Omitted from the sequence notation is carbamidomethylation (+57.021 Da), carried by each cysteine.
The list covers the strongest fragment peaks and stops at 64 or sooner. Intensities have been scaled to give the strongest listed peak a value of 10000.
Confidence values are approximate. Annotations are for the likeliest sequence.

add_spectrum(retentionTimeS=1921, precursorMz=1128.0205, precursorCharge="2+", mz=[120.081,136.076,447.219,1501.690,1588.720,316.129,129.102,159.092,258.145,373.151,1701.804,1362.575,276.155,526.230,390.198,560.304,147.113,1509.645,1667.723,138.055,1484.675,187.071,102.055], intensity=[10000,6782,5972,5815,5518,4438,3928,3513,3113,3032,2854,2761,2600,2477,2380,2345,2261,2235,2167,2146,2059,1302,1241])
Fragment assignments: 147.113: y1; 276.155: y2; 390.198: y3; 447.219: y4; 560.304: y5; 1501.690: y13; 1588.720: y14; 1701.804: y15; 187.071: b2; 1362.575: b13; 1509.645: b14; 129.102: y1-H2O; 258.145: y2-H2O; 1484.675: y13-NH3; 316.129: b3-H2O; 373.151: b4-H2O; 102.055: a1; 120.081: immonium F; 136.076: immonium Y; 159.092: immonium W
Call: EGFGYLSPTGTTEFWLGNEK plus a sodium ion in place of a proton (+21.982 Da), site not determined
Match probability: 90%
Neutral mass: 2254.026 Da

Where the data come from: Sample source (organism): Equus caballus. Recorded for this sample: material: synovial fluid; extract: ProteoMiner depleted. Peptides were generated by digestion with trypsin. Acquisition instrument: Q Exactive.